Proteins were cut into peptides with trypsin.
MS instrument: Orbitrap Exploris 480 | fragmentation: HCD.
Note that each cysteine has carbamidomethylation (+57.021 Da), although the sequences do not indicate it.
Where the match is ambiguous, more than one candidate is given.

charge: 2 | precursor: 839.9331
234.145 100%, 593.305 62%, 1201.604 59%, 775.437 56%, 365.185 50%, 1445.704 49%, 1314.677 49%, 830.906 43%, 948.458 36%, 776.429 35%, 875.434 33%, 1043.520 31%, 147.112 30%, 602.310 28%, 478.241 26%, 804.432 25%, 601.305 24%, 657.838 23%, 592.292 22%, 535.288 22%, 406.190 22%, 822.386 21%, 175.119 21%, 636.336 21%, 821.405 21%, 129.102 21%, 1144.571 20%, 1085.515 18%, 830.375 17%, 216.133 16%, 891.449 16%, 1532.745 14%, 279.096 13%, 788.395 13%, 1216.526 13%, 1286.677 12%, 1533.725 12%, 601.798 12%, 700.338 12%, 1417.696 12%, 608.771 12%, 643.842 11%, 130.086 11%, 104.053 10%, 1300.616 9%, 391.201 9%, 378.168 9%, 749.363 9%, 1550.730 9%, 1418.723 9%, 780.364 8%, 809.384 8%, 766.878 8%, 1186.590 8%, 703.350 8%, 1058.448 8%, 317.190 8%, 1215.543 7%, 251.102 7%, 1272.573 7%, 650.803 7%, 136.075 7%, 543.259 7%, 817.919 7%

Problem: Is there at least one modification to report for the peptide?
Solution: No modifications to list.

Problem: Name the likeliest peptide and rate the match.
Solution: YTGRPAAASPATGLMSK (0.99)

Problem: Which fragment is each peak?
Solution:
- 234.145: y2
- 1201.604: b13
- 365.185: y3
- 1445.704: b15
- 1314.677: b14
- 875.434: b9
- 1043.520: b11
- 147.112: y1
- 478.241: b4
- 804.432: y8
- 601.305: b13++
- 657.838: b14++
- 592.292: b13-H2O++
- 535.288: y5
- 636.336: y6
- 129.102: y1-H2O
- 1144.571: b12
- 216.133: y2-H2O
- 891.449: y9
- 1532.745: b16
- 788.395: b8
- 1286.677: a14
- 700.338: b7-NH3
- 130.086: y1-NH3
- 104.053: imm M
- 766.878: b16++
- 136.075: imm Y

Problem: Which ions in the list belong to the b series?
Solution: b4, b8, b9, b11, b12, b13, b14, b15 and b16.